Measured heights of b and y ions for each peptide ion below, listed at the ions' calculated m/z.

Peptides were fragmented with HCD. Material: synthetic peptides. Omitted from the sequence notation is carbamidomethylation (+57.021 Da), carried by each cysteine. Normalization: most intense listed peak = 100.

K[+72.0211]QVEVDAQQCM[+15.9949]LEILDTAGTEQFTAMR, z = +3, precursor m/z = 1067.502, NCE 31
175.119 79 (y1)
306.159 36 (y2)
329.182 58 (b2)
377.189 19 (y6^2)
377.197 19 (y3)
428.250 27 (b3)
478.244 48 (y4)
549.775 26 (b9^2)
557.293 60 (b4)
606.788 4 (y11^2)
625.313 79 (y5)
656.361 100 (b5)
753.371 18 (y6)
771.388 15 (b6)
1040.483 53 (y9)

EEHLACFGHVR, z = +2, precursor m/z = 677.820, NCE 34
175.119 24 (y1)
396.151 48 (b3)
411.246 12 (y3)
468.268 9 (y4)
509.235 9 (b4)
548.777 25 (y9^2)
580.273 4 (b5)
615.336 8 (y5)
740.303 4 (b6)
775.367 32 (y6)
846.404 100 (y7)
959.488 58 (y8)
1096.547 9 (y9)

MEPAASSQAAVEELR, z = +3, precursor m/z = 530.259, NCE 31
175.119 100 (y1)
261.090 30 (b2)
288.203 41 (y2)
417.246 24 (y3)
429.180 6 (b4)
458.248 8 (y8^2)
500.217 10 (b5)
546.288 42 (y4)
616.318 2 (y12^2)
645.357 46 (y5)
664.844 6 (y13^2)
674.281 7 (b7)
716.394 51 (y6)
787.431 25 (y7)
873.377 5 (b9)
915.489 12 (y8)
1002.521 4 (y9)
1089.553 10 (y10)
1160.591 6 (y11)
1231.628 7 (y12)

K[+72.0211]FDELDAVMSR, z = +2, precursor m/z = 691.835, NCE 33
175.119 50 (y1)
348.192 100 (b2)
393.191 6 (y3)
463.219 23 (b3)
492.260 19 (y4)
563.297 51 (y5)
678.324 95 (y6)

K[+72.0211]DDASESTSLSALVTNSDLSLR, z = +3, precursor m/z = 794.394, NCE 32
175.119 51 (y1)
288.203 10 (y2)
302.177 4 (y5^2)
316.150 26 (b2)
359.648 6 (b6^2)
375.235 19 (y3)
403.164 2 (b7^2)
453.238 11 (y8^2)
488.319 16 (y4)
497.204 2 (b9^2)
502.214 8 (b4)
502.772 8 (y9^2)
553.746 13 (b10^2)
559.314 3 (y10^2)
597.262 5 (b11^2)
603.346 12 (y5)
689.323 6 (b13^2)
690.378 23 (y6)
718.289 7 (b6)
788.931 1 (y15^2)
804.421 59 (y7)
805.321 17 (b7)
832.447 8 (y16^2)
905.469 100 (y8)
906.369 12 (b8)
1004.537 76 (y9)
1104.032 3 (b21^2)
1117.621 15 (y10)
1188.658 4 (y11)
1377.638 3 (b13)

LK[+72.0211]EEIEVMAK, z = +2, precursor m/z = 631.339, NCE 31
147.113 35 (y1)
218.150 22 (y2)
314.207 55 (b2)
345.696 1 (y6^2)
349.190 35 (y3)
410.218 1 (y7^2)
443.250 14 (b3)
448.259 15 (y4)
457.247 4 (b7^2)
474.739 1 (y8^2)
572.293 12 (b4)
574.797 18 (y9^2)
577.301 20 (y5)
685.377 3 (b5)
690.385 15 (y6)
814.419 3 (b6)
819.428 31 (y7)
913.488 4 (b7)
948.471 100 (y8)
1148.587 17 (y9)

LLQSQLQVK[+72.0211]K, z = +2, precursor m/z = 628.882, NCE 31
147.113 76 (y1)
227.175 62 (b2)
347.229 100 (y2)
355.234 16 (b3)
408.253 5 (y6^2)
442.266 9 (b4)
446.297 50 (y3)
451.769 3 (y7^2)
515.798 20 (y8^2)
570.325 9 (b5)
572.340 7 (y9^2)
574.356 40 (y4)
687.440 39 (y5)
811.467 4 (b7)
815.499 18 (y6)
902.531 90 (y7)
1030.589 67 (y8)
1143.673 8 (y9)

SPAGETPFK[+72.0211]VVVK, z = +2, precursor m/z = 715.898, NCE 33
147.113 23 (y1)
185.092 47 (b2)
246.181 19 (y2)
256.129 25 (b3)
313.151 13 (b4)
345.250 11 (y3)
442.193 15 (b5)
444.318 10 (y4)
444.781 8 (y7^2)
494.243 7 (b9^2)
495.305 1 (y8^2)
543.241 10 (b6)
644.434 6 (y5)
672.382 100 (y12^2)
787.362 1 (b8)
791.503 5 (y6)
888.555 70 (y7)
987.478 5 (b9)
989.603 32 (y8)
1086.547 6 (b10)
1118.646 11 (y9)
1175.667 39 (y10)
1185.615 2 (b11)
1246.704 32 (y11)